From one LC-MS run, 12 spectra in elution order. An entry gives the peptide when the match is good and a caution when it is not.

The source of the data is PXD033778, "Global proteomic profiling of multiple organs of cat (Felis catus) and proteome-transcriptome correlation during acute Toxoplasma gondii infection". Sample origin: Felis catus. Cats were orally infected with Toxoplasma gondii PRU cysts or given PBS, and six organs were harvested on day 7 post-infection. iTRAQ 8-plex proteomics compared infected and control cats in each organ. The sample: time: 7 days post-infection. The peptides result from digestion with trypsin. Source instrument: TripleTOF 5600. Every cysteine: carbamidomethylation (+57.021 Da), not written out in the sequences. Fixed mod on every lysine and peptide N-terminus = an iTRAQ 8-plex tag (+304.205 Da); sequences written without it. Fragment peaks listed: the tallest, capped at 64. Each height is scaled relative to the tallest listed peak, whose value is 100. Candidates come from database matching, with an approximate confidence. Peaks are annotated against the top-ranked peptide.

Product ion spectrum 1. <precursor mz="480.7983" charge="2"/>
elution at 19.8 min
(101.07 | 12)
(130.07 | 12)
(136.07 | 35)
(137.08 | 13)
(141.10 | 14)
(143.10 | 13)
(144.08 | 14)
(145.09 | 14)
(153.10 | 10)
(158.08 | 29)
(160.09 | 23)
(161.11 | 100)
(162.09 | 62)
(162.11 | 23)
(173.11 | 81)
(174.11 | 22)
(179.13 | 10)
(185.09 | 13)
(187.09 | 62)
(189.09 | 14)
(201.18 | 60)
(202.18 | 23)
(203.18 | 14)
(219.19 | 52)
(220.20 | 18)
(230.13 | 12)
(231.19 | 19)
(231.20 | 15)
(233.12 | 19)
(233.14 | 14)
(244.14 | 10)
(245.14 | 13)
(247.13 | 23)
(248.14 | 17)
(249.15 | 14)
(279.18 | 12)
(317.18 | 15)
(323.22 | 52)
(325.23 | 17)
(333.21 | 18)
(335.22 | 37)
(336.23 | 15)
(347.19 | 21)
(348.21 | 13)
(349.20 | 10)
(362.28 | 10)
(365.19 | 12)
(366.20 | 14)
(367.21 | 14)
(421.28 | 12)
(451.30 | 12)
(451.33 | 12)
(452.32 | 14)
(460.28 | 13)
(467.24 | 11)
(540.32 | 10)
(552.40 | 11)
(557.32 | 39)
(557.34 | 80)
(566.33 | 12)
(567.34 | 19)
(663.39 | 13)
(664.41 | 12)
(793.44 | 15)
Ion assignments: no assignments
Matches: unassigned

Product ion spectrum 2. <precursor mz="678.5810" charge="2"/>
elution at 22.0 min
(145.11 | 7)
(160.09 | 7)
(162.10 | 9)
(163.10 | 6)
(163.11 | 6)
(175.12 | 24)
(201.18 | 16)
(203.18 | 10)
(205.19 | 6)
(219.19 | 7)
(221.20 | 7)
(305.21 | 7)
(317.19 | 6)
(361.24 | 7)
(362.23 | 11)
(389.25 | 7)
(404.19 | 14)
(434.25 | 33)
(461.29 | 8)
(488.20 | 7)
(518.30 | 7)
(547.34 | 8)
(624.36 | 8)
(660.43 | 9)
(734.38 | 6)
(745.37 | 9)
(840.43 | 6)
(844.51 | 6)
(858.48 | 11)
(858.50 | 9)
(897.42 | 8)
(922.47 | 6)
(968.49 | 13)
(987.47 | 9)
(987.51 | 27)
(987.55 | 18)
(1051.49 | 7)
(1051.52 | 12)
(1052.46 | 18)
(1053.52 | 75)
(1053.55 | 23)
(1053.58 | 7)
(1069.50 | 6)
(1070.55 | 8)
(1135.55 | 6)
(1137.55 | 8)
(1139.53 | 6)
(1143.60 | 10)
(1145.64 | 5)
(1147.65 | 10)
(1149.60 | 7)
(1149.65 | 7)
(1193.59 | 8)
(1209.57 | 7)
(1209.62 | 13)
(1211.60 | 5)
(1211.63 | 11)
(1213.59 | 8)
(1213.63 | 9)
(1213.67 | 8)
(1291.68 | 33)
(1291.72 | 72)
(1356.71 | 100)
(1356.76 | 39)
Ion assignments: no assignments
Matches: no peptide assigned

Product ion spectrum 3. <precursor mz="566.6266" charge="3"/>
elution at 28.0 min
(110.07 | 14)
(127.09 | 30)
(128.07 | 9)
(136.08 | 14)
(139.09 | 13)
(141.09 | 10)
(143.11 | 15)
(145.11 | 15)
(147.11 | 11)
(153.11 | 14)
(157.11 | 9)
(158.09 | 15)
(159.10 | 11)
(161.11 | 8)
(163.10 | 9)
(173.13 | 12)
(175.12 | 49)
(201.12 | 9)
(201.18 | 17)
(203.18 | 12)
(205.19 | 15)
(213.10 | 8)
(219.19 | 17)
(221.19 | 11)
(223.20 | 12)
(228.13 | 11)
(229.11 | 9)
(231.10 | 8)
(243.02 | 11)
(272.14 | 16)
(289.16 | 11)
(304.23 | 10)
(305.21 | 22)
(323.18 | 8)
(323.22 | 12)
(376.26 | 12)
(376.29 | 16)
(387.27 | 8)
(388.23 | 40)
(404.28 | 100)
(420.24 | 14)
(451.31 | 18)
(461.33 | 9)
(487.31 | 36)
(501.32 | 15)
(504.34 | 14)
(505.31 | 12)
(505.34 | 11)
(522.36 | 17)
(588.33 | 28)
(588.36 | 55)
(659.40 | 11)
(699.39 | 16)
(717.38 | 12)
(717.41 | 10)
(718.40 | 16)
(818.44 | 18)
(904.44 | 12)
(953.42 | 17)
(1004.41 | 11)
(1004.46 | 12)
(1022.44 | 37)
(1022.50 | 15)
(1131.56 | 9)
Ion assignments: no assignments
Matches: no confident match

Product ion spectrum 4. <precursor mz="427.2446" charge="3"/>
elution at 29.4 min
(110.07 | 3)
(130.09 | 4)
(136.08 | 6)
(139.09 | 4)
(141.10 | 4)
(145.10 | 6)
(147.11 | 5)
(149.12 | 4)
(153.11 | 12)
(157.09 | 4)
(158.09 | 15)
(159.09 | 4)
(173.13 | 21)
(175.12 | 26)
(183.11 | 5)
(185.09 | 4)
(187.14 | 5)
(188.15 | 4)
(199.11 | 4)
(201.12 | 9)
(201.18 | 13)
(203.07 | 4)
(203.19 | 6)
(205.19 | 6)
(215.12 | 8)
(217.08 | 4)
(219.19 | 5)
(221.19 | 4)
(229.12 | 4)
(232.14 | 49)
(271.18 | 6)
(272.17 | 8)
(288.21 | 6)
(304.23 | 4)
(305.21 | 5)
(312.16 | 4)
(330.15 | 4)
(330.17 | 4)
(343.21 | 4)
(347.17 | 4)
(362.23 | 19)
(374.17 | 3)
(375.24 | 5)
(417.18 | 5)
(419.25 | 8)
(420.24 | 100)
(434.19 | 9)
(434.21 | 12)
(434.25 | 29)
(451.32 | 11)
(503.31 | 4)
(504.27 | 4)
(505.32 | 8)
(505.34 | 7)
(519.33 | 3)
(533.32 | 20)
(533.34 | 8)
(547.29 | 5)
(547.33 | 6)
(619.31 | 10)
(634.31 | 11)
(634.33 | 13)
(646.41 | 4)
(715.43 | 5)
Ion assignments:
y1+: 175.12
y2+: 232.14
y3+: 347.17
y4+: 434.21
y5+: 547.29
y6+: 634.31
b1+: 420.24
b2+: 533.32
b3+: 646.41
y1-NH3+: 158.09
y2-NH3+: 215.12
b4-H2O+: 715.43
a2+: 505.32
int. SD: 203.07
intact tag: 305.21
Matches: {"DLLSISDGR": 0.98}
Theoretical neutral mass: 1278.7086 Da | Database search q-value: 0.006 | Protein: Myeloid leukemia factor 1 (MLF1, A0ABI7WY06) | Location: 32-40

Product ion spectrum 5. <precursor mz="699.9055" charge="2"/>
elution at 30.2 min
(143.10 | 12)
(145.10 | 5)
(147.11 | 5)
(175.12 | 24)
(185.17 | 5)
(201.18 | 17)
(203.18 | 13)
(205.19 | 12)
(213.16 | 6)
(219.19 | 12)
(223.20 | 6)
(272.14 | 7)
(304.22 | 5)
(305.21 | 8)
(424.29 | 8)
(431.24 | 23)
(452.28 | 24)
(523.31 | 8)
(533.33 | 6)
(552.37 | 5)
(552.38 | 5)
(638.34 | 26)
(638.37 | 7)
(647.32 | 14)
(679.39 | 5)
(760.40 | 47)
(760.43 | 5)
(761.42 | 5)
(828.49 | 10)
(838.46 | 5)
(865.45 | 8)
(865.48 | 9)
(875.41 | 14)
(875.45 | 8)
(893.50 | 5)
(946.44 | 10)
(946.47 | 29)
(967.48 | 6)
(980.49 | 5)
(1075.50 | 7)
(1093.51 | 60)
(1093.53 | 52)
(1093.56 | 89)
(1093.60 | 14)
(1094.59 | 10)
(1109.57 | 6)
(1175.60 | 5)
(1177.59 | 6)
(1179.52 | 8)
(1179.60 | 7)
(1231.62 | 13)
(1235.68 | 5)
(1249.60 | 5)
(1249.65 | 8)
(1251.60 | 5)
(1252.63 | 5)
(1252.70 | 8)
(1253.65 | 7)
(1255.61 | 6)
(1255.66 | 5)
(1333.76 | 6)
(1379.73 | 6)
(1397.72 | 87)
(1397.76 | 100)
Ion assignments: no assignments
Matches: no reliable match

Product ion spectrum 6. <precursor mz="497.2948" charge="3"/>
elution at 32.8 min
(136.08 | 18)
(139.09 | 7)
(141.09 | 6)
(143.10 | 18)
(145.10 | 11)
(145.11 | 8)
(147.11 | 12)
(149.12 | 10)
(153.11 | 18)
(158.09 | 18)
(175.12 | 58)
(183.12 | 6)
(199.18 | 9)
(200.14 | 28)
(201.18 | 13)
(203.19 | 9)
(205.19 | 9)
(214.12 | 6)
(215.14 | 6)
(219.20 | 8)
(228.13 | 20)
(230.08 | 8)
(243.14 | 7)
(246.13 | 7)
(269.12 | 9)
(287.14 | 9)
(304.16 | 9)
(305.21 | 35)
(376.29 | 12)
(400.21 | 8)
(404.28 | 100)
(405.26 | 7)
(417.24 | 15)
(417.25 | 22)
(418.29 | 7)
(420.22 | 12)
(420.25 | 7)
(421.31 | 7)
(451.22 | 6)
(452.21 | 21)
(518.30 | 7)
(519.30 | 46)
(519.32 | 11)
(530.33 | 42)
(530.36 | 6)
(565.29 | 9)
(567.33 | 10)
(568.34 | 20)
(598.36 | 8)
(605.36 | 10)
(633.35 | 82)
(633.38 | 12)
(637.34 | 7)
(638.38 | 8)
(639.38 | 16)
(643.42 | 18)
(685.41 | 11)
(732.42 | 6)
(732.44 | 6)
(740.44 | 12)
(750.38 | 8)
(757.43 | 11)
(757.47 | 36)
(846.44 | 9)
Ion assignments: no assignments
Matches: no reliable match

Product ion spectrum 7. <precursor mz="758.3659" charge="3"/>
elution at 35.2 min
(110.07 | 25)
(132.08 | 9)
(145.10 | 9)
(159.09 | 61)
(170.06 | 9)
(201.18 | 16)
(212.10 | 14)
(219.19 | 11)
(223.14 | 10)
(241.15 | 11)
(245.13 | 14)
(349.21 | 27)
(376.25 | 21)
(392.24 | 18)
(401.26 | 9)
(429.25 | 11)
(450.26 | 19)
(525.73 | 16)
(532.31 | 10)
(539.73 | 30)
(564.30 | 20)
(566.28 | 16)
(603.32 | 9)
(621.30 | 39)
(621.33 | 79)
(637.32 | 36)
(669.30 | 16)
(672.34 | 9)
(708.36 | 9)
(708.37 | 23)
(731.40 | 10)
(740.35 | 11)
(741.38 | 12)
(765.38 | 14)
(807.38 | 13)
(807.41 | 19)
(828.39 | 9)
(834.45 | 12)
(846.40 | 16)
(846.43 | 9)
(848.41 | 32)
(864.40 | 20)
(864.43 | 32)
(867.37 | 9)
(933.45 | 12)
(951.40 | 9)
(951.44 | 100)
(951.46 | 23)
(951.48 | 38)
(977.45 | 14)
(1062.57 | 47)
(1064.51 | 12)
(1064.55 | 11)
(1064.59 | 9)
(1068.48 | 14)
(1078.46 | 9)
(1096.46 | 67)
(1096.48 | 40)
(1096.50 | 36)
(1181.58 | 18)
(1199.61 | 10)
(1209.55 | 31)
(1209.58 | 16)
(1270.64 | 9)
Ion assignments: no assignments
Matches: unassigned

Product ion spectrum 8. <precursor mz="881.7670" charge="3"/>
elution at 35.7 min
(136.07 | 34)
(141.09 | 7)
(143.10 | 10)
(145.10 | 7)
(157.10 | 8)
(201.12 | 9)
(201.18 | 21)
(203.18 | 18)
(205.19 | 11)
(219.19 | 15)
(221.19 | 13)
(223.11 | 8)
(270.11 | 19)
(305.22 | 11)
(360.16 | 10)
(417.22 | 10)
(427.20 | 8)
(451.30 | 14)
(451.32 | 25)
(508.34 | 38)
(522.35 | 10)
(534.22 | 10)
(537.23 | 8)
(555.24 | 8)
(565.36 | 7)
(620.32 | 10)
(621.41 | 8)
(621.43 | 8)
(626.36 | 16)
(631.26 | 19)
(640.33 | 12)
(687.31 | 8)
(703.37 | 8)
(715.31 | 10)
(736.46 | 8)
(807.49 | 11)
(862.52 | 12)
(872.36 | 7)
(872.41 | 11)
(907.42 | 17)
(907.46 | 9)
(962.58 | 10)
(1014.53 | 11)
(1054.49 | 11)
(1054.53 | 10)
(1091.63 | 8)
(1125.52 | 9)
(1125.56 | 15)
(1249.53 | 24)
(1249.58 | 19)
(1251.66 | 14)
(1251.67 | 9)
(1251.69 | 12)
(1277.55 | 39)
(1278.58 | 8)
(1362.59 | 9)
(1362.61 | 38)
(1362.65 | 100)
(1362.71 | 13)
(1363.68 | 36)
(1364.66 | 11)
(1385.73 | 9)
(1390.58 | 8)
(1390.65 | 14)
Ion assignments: no assignments
Matches: no peptide assigned

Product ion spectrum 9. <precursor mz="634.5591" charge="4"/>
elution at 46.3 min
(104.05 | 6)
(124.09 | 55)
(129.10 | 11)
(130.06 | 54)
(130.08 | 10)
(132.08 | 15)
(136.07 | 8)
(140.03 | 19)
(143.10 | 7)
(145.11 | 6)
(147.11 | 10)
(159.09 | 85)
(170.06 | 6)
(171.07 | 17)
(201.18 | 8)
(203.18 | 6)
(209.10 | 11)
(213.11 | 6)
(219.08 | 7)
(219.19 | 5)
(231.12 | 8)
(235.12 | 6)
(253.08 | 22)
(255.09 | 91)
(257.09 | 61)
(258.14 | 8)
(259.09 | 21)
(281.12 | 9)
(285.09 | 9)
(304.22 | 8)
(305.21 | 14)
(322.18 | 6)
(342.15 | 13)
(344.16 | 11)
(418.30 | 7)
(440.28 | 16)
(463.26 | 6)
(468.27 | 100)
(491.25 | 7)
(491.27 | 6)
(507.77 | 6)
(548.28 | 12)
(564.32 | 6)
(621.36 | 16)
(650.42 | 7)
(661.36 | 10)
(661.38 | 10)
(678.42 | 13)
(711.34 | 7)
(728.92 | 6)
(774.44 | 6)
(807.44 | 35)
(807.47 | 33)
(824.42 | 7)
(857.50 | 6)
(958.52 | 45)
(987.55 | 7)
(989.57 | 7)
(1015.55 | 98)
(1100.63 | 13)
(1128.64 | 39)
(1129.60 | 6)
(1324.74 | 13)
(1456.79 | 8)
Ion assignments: no assignments
Matches: unidentified

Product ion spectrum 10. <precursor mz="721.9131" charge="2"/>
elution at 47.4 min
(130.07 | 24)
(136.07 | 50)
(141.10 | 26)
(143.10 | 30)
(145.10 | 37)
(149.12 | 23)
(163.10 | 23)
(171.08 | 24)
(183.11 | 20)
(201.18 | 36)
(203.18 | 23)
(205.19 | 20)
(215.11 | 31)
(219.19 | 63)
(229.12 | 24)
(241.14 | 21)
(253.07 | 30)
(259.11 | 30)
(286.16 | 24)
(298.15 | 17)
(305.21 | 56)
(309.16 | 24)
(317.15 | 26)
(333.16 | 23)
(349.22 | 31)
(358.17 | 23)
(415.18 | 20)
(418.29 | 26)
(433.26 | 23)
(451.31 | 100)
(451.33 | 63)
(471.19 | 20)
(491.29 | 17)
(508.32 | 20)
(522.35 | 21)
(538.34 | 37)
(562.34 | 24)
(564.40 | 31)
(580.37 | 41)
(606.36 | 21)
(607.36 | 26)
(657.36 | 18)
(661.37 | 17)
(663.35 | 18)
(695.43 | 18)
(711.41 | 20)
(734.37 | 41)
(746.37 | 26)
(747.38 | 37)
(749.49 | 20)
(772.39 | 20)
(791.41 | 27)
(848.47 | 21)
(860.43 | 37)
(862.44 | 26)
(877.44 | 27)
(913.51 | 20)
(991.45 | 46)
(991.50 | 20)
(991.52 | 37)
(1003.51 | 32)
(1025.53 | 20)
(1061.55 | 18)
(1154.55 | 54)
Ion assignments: no assignments
Matches: no peptide assigned

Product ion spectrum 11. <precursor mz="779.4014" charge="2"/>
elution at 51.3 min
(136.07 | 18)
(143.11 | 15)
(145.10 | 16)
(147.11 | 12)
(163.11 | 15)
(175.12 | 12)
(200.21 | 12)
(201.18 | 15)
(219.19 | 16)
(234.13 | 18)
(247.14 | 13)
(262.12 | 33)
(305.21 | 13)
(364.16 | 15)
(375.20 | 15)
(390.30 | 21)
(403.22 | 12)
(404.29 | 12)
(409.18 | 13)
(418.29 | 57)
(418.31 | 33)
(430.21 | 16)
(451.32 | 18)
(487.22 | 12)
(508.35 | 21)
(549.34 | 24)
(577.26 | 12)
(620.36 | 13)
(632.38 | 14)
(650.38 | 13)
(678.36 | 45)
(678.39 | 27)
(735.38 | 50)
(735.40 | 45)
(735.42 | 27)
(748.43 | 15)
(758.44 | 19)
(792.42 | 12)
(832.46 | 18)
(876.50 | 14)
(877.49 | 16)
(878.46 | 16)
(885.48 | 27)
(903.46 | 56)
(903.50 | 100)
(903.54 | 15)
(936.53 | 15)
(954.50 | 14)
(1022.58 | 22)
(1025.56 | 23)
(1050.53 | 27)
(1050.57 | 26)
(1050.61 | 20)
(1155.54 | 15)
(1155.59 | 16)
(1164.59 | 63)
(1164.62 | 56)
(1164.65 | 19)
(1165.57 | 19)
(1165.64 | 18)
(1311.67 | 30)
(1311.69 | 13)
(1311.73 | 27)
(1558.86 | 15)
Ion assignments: no assignments
Matches: not identified

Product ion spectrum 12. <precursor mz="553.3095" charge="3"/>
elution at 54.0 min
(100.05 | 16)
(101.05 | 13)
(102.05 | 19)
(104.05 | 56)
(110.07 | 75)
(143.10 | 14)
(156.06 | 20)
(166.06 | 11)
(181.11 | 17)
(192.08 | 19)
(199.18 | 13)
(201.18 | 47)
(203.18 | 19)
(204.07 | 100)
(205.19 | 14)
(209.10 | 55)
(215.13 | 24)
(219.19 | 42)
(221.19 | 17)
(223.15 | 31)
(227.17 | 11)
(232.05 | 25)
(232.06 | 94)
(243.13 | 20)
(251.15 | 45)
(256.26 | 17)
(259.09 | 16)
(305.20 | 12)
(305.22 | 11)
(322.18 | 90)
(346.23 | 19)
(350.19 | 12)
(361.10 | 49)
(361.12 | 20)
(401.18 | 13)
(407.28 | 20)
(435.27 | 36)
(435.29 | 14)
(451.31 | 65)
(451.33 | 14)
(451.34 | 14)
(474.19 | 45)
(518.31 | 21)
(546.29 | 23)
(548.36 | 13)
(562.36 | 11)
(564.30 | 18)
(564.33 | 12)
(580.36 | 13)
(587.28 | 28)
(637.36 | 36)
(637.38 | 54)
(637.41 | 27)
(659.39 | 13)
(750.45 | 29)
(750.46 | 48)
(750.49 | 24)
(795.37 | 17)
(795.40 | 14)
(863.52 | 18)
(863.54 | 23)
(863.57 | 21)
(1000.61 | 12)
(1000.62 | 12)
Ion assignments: no assignments
Matches: not identified